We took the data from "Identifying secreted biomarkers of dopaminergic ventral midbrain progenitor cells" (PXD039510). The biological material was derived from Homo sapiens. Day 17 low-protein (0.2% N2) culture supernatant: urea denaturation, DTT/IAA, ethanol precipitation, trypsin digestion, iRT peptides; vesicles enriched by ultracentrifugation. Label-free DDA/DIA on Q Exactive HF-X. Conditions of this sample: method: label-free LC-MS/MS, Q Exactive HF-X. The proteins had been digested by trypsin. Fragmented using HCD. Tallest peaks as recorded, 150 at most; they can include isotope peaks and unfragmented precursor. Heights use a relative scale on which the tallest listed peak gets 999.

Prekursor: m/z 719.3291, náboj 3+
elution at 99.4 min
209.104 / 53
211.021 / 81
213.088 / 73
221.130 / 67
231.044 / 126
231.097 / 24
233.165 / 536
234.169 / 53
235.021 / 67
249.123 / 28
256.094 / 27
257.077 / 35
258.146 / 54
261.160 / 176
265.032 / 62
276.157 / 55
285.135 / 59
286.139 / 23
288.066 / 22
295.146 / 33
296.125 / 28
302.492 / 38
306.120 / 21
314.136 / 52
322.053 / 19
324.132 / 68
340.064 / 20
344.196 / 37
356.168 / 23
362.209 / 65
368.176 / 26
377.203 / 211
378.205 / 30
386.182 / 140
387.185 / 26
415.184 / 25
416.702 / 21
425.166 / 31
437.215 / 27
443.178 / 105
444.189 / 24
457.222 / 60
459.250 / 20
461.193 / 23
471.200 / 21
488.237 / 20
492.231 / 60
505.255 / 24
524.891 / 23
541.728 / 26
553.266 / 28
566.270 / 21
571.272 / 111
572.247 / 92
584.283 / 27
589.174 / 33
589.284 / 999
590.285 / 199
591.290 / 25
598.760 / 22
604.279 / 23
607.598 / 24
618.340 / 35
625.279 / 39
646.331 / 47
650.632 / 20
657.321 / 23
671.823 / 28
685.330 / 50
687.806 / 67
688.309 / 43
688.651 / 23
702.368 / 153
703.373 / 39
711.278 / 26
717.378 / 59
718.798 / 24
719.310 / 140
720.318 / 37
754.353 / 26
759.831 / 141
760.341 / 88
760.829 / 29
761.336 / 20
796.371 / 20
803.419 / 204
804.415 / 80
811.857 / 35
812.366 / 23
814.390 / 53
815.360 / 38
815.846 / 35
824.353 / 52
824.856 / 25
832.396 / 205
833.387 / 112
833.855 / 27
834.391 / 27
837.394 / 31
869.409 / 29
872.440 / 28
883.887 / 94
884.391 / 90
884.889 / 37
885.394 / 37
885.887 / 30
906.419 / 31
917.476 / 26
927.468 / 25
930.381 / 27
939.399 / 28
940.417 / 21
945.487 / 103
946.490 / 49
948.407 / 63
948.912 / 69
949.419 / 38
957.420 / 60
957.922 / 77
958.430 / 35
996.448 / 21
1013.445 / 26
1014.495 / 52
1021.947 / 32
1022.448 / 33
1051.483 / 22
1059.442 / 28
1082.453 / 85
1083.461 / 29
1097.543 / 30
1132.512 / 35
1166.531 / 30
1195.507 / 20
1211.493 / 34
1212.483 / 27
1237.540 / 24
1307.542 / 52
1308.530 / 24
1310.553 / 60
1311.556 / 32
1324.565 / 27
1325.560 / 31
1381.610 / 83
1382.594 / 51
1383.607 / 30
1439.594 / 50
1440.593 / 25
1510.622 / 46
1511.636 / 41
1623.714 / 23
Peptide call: LFTFHADIC(+305.07)TLPDTEK
Match confidence: probable
Other contenders: none close
PTMs: glutathionylation on C9; Chemical formula: C94H142N22O32S2; Precursor mass error: +2.4 ppm; Backbone bonds with an ion: 14 of 15; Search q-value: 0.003; Source protein: Albumin (ALB, P02769); Organism: Bos taurus; Observed mass: 2154.965 Da; Stretches of unproven order: E15-K16
Labelled peaks: [(276.16, "y(2)"), (377.20, "y(3)"), (492.23, "y(4)"), (589.28, "y(5)"), (295.15, "y(5)^2+"), (702.37, "y(6)"), (803.42, "y(7)"), (1211.49, "y(8)"), (1324.57, "y(9)"), (1439.59, "y(10)"), (1510.62, "y(11)"), (824.35, "y(12)^2+"), (948.41, "y(14)^2+"), (1021.95, "y(15)^2+"), (261.16, "b(2)"), (362.21, "b(3)"), (646.33, "b(5)"), (717.38, "b(6)"), (832.40, "b(7)"), (416.70, "b(7)^2+"), (945.49, "b(8)"), (258.15, "y(2)-18"), (571.27, "y(5)-18"), (572.25, "y(5)-17"), (685.33, "y(6)-17"), (1307.54, "y(9)-17"), (815.36, "y(12)-18^2+"), (815.85, "y(12)-17^2+"), (939.40, "y(14)-18^2+"), (1013.45, "y(15)-17^2+"), (344.20, "b(3)-18"), (814.39, "b(7)-18"), (927.47, "b(8)-18"), (996.45, "b(15)-18^2+"), (233.17, "a(2)"), (618.34, "a(5)"), (209.10, "HA internal"), (213.09, "PD internal"), (221.13, "FT-28 internal"), (231.10, "TE internal"), (249.12, "FT internal"), (285.14, "FH internal"), (296.13, "PDT-18 internal"), (314.14, "PDT internal"), (324.13, "HAD internal"), (386.18, "TFH internal"), (437.22, "HADI internal"), (443.18, "PDTE internal"), (457.22, "TFHA internal"), (471.20, "FHAD internal"), (234.17, "a(2) M+1"), (286.14, "FH internal M+1"), (378.21, "y(3) M+1"), (387.19, "TFH internal M+1"), (590.29, "y(5) M+1"), (591.29, "y(5) M+2"), (703.37, "y(6) M+1"), (804.42, "y(7) M+1"), (824.86, "y(12)^2+ M+1"), (946.49, "b(8) M+1"), (948.91, "y(14)^2+ M+1"), (949.42, "y(14)^2+ M+2"), (1022.45, "y(15)^2+ M+1"), (1325.56, "y(9) M+1"), (1440.59, "y(10) M+1"), (1511.64, "y(11) M+1")]